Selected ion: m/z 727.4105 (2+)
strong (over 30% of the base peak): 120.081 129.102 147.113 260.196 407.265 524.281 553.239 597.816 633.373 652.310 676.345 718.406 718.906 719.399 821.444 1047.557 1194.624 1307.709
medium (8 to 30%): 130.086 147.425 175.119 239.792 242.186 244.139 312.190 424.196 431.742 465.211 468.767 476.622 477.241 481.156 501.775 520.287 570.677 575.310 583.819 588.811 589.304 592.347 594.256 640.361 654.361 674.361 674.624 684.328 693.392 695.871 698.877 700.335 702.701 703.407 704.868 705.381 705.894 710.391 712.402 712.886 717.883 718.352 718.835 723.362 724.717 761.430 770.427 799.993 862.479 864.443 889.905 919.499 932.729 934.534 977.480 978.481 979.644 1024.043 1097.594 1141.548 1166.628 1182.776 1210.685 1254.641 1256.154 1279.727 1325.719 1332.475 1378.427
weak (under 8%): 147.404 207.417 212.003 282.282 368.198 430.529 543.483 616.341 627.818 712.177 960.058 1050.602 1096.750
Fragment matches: 147.113 y1, 260.196 y2, 407.265 y3, 592.347 y5, 693.392 y6, 821.444 y8, 934.534 y9, 1097.594 y10, 1210.685 y11, 244.139 b2, 520.287 b4, 633.373 b5, 761.430 b7, 862.479 b8, 431.742 b8++, 919.499 b9, 1047.557 b10, 524.281 b10++, 1194.624 b11, 597.816 b11++, 1307.709 b12, 654.361 b12++, 129.102 y1-H2O, 130.086 y1-NH3, 242.186 y2-H2O, 616.341 b5-NH3, 588.811 b11-H2O++, 589.304 b11-NH3++, 1166.628 a11, 718.406 prec-H2O++, 120.081 Imm-F, 718.906 prec-H2O++ isotope
Candidates, best first:
  SRLYIGATGQFLK: very high, 99%
Modified residues: none; Monoisotopic mass: 1452.8089 Da; Intensity explained: 58%; Backbone bonds with an ion: 10 of 12; Precursor neutral mass: 1452.806 Da; Residues the ladder does not order: S1-R2, G6-A7

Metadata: Conditions of this sample: run type: standard. Fragmentation = HCD. Origin: chemical peptide synthesis.